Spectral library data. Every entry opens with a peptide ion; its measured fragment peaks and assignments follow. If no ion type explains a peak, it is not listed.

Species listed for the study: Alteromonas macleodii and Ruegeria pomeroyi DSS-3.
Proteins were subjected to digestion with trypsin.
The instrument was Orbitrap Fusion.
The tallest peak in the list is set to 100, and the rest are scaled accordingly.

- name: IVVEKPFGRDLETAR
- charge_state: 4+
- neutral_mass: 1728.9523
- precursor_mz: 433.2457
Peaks
171.149 19 internal VV-CO
175.119 18 y1
185.165 30 a2
199.144 6 internal VV
201.123 14 internal VE-CO
213.159 7 b2
229.116 5 internal VE
347.203 9 y3
430.570 4 y11(3+)
459.245 4 y8(2+)
506.607 4 y13(3+)
506.941 4 y13(3+) 13C
532.777 10 y9(2+)
572.299 5 y5-NH3
572.792 10 y10-NH3(2+)
581.303 100 y10(2+)
589.330 7 y5
636.839 5 y11-NH3(2+)
645.351 30 y11(2+)
700.868 5 y12-H2O(2+)
701.366 6 y12-H2O(2+) 13C
704.356 4 y6
709.872 35 y12(2+)
759.406 6 y13(2+)
900.453 4 y8-NH3
END
Conf.: confident